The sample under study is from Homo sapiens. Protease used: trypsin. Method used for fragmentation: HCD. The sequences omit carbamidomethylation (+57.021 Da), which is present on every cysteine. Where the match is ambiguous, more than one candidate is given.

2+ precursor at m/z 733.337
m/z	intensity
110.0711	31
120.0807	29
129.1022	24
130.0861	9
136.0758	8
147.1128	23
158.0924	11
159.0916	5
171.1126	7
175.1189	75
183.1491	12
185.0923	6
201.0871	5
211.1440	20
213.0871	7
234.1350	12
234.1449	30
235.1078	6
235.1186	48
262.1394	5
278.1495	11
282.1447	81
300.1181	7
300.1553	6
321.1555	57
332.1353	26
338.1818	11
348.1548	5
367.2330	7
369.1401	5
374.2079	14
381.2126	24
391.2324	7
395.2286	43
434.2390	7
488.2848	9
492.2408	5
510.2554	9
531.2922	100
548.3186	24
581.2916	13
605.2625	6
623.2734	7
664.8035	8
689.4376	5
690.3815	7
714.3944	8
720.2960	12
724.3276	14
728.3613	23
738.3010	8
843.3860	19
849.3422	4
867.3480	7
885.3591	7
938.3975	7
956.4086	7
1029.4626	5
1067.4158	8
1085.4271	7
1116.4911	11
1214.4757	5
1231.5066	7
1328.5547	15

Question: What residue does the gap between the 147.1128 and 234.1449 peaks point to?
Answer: With a residue mass of 87.0320, serine (S) matches the gap of 87.0321.

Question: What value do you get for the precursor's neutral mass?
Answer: Subtract 1.00728 from the m/z and multiply the result by 2: 1464.659 Da.

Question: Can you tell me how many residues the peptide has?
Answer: It contains 13 residues.

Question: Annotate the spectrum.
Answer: 147.11 y1, 234.14 y2, 381.21 y3, 510.26 y4, 581.29 y5, 728.36 y6, 843.39 y7, 664.80 y12²⁺, 235.12 b2, 623.27 b6, 738.30 b7, 956.41 b9, 129.10 y1-H2O, 130.09 y1-NH3, 492.24 y4-H2O, 332.14 b3-H2O, 605.26 b6-H2O, 720.30 b7-H2O, 938.40 b9-H2O, 724.33 parent-H2O²⁺, 300.12 int. PDS, 348.15 int. FAE, 110.07 imm(H), 120.08 imm(F)

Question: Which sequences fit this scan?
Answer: HPDSSVN[Deamidated]FAEFSK, probability 0.99

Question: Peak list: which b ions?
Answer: b2, b6, b7 and b9.

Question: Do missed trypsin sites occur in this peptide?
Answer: Missed cleavages: none.

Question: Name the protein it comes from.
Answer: High mobility group protein B2 (HMGB2, P26583), residues 31 to 43.